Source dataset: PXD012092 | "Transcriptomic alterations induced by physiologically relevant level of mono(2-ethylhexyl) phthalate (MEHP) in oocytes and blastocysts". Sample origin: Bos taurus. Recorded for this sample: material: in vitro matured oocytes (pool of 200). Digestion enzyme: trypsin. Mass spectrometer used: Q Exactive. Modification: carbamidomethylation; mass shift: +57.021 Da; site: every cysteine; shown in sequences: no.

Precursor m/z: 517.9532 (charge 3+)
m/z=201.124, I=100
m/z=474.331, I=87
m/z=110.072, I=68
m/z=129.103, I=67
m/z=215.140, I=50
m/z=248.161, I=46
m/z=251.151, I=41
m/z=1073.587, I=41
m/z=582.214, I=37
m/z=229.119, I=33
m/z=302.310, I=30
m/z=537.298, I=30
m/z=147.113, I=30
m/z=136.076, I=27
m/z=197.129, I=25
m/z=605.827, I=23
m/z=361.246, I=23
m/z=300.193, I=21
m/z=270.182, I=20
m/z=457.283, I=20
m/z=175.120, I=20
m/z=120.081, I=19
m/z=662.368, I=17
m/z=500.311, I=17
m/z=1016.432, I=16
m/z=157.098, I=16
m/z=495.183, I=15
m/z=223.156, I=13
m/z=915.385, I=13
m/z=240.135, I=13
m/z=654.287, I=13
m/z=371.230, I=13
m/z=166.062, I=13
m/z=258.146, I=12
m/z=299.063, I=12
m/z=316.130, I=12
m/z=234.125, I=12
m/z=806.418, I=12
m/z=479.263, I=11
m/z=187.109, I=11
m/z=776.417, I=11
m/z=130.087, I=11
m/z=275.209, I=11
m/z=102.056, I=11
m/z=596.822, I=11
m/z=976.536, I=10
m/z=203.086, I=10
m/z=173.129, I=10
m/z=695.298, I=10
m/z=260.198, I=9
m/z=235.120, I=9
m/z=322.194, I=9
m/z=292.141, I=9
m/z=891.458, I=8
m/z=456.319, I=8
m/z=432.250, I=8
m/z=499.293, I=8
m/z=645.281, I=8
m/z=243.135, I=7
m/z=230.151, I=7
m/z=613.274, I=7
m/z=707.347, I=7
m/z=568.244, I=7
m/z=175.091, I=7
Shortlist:
  DLLHPSLDEEKKK | secure
Molecular formula: C68H114N18O23
Calculated monoisotopic mass: 1550.8304 Da
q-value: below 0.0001
Stretches of unproven order: D1-L2, S6-D8, E9-K11
Labelled peaks: 102.056 is immonium E; 110.072 is immonium H; 129.103 is y(1)-H2O+; 130.087 is y(1)-NH3+; 147.113 is y(1)+; 201.124 is a(2)+; 229.119 is b(2)+; 240.135 is b(4)++; 275.209 is y(2)+; 322.194 is y(5)-H2O++; 479.263 is b(4)+; 537.298 is y(9)++; 596.822 is y(10)-H2O++; 605.827 is y(10)++; 662.368 is y(11)++; 891.458 is b(8)+; 976.536 is y(8)+; 1073.587 is y(9)+